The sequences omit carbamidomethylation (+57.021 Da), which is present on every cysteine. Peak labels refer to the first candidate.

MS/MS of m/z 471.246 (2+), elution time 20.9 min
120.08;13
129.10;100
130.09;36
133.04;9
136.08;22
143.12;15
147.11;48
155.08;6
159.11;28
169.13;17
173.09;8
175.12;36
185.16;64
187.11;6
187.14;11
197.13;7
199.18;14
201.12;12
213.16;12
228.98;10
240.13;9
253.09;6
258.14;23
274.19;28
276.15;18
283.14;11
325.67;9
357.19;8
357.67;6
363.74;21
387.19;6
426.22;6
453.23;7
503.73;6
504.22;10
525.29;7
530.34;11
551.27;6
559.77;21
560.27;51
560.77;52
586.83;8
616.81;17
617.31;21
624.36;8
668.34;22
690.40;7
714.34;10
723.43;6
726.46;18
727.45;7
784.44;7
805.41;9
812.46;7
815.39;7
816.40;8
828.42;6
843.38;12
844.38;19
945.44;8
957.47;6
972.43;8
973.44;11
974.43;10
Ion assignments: y(1) 147.11; y(6)^2 357.19; y(1)-H2O 129.10; y(1)-NH3 130.09; a(2) 201.12
Suggested sequence: DIHQVAMK
Confidence in the match: probable, 85%
Chemical formula: C40H68N12O12S
Monoisotopic mass: 940.4800 Da
Intensity explained: 20%
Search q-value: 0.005
Observed mass: 940.477 Da
Order not shown by the fragments: D1-I2, H3-M7

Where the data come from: Enzyme used for proteolysis: trypsin. Note that the data were acquired on Orbitrap Exploris 480 with HCD fragmentation.